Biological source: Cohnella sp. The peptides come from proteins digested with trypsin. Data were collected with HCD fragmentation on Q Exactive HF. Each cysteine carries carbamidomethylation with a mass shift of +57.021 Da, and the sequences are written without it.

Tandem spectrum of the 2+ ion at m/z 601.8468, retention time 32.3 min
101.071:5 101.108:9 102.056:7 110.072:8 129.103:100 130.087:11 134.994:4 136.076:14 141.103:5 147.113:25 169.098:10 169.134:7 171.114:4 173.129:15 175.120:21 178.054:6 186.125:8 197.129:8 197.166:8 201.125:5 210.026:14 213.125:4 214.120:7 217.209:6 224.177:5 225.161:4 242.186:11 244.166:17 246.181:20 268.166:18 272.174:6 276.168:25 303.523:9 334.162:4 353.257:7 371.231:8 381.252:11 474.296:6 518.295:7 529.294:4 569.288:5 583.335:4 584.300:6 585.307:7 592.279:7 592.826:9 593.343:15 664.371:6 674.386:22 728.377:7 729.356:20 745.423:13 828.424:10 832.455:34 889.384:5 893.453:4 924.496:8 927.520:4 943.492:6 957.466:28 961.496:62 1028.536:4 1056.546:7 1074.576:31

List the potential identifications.
KLESAGVIETR 90%

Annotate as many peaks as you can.
a1 at 101.108, E immonium at 102.056, y1 at 175.120, b2-H2O at 224.177, b2-NH3 at 225.161, b2 at 242.186, y2 at 276.168, b3 at 371.231, y4 at 518.295, b5 at 529.294, b6-NH3 at 569.288, y6 at 674.386, y7 at 745.423, y8 at 832.455, b9 at 927.520, y9-H2O at 943.492, y9 at 961.496, y10 at 1074.576